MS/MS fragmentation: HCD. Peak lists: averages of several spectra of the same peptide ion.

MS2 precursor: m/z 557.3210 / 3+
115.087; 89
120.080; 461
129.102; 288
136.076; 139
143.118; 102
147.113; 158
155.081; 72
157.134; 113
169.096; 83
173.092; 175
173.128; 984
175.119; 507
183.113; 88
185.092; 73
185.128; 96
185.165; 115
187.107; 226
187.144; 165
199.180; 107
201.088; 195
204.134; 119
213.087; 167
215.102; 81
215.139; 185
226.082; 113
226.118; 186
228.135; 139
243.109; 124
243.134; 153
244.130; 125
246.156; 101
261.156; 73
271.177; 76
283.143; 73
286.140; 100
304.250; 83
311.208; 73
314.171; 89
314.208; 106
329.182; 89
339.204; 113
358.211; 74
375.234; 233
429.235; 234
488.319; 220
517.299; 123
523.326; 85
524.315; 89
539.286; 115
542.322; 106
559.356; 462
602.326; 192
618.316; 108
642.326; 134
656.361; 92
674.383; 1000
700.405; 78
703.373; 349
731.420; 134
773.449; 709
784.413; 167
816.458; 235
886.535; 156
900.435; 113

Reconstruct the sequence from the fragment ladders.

Converting the precursor at m/z 557.3210 (3+) to neutral mass gives 1668.941 Da.

The y-ion series, read from the C-terminus, with a start of 19.018 (water plus a proton):
y1 175.119: +156.101 = R
y3 375.234: +200.115 = perhaps L/I + S, or T + V (order unknown)
y4 488.319: +113.085 = L/I
y5 559.356: +71.037 = A
y6 674.383: +115.027 = D
y7 773.449: +99.066 = V
y8 886.535: +113.086 = L/I
Last y ion to whole peptide (MH+): 783.41 = a stretch that the mass alone does not identify

b ions in order from the N-terminus, measured from a proton (1.007):
b ion 314.208: +313.201 = a stretch that the mass alone does not identify
b ion 429.235: +115.027 = D
b ion 542.322: +113.087 = L/I
b ion 656.361: +114.039 = N
b ion 784.413: +128.052 = Q

Together the steps give [313.201 Da]DLNQLVDAL[200.115 Da]R, with each open stretch written as its mass. L = Leu or Ile.

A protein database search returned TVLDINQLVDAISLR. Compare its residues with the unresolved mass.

TVL accounts for the 313.201 gap (calc. 313.200).
SL accounts for the 200.115 gap (calc. 200.116).
Calculated mass 1668.941 Da; observed 1668.941 Da.

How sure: very high
Explained peaks: 674.383 is y6, 173.128 is a2, 773.449 is y7, 175.119 is y1, 559.356 is y5, 429.235 is b4, 375.234 is y3, 187.107 is internal-VD-CO, 488.319 is y4, 784.413 is b7, 886.535 is y8, 228.135 is internal-IN, 243.109 is internal-NQ, 157.134 is internal-AI-CO, 314.208 is b3, 542.322 is b5, 286.140 is internal-VDA, 185.128 is internal-AI, 656.361 is b6, 329.182 is y6-NH3^2, 183.113 is b2-H2O, 215.102 is internal-VD, 271.177 is y2-NH3, 358.211 is y3-NH3